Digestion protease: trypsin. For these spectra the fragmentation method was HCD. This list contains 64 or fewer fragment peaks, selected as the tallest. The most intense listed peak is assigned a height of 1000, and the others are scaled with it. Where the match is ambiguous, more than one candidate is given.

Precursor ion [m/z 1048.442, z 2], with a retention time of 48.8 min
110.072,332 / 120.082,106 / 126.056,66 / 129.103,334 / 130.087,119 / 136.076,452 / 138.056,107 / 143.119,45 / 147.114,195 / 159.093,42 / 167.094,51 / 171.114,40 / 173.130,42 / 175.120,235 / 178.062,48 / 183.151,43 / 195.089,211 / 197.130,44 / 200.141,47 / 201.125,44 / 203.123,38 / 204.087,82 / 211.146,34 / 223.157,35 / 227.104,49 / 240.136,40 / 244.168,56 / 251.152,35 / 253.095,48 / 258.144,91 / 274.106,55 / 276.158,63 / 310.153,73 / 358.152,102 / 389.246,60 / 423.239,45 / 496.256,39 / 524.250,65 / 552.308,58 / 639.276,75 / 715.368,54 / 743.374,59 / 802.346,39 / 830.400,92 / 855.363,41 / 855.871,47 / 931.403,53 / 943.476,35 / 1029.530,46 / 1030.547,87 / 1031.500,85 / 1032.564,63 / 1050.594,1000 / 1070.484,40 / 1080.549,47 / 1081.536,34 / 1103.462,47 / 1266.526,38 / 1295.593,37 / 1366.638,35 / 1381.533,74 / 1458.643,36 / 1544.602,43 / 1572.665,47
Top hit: DGTLHDYEGDYDYYLEK
Est. probability: 0.99
Modifications: none
Formula: C94H126N20O35
Bond coverage: 12 of 16
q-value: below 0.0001
Order not fixed by the main ion series: D1-T3, G9-Y11
Annotation: 147.114 y1, 276.158 y2, 389.246 y3, 552.308 y4, 715.368 y5, 830.400 y6, 1572.665 y12, 855.363 y13(2+), 274.106 b3, 524.250 b5, 639.276 b6, 802.346 b7, 931.403 b8, 1266.526 b11, 1381.533 b12, 1544.602 b13, 129.103 y1-H2O, 130.087 y1-NH3, 258.144 y2-H2O, 496.256 a5, 110.072 H immonium, 136.076 Y immonium, 855.871 y13(2+) M+1